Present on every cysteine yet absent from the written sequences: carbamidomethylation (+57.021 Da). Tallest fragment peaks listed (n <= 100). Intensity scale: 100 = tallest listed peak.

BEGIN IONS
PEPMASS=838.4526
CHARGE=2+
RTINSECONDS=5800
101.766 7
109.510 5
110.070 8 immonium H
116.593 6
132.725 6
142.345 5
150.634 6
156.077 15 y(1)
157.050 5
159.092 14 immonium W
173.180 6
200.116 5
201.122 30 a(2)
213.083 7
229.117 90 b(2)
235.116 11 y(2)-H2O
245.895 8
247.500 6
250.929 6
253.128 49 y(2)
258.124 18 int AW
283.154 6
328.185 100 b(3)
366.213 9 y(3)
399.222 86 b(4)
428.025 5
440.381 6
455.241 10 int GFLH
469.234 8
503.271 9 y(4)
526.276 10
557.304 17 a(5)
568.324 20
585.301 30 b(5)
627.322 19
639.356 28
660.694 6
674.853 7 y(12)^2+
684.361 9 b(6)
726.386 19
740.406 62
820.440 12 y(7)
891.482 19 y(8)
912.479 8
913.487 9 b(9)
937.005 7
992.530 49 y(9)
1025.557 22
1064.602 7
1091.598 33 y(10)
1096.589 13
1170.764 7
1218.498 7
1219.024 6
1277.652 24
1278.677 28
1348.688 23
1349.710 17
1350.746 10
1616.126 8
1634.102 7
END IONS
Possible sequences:
1) DLVAWVTAGFLHIPH	confident
Modifications: none
Formula: C81H118N20O19
Error: +1.5 ppm
Explained intensity: 58%
Backbone bonds with an ion: 12 of 14
Protein: Amine oxidase [copper-containing] 3 (AOC3, Q16853)
Residues: 673-687
Precursor neutral mass: 1674.891 Da

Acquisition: The biological material was derived from Homo sapiens. Fragmentation was done with HCD.